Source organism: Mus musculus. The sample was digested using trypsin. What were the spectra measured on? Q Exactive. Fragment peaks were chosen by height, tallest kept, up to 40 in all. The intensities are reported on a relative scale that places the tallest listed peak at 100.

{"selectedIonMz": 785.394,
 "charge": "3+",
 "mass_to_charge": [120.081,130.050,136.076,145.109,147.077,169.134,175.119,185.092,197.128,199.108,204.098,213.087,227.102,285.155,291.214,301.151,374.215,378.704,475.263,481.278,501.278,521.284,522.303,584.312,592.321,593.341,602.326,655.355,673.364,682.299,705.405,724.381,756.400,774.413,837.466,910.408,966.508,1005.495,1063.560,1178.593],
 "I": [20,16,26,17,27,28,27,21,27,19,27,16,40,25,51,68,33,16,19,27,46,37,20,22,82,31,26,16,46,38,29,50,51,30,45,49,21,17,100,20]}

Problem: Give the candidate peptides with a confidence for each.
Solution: {"[iTRAQ4plex]-LQDTATATTEDPELMAFLSR": "99%"}

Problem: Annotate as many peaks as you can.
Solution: imm. F at 120.081; tag ion at 145.109; y1 at 175.119; internal DP-CO at 185.092; internal PE-CO at 199.108; internal DP at 213.087; internal PE at 227.102; b3 at 501.278; y4 at 522.303; b4-H2O at 584.312; y5 at 593.341; b4 at 602.326; b5-H2O at 655.355; b5 at 673.364; y6 at 724.381; b6-H2O at 756.400; b6 at 774.413; y7 at 837.466; y8 at 966.508; y9 at 1063.560; y10 at 1178.593

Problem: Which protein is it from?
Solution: GDP-fucose protein O-fucosyltransferase 4 (Fut11, Q8BHC9), residues 250 to 269.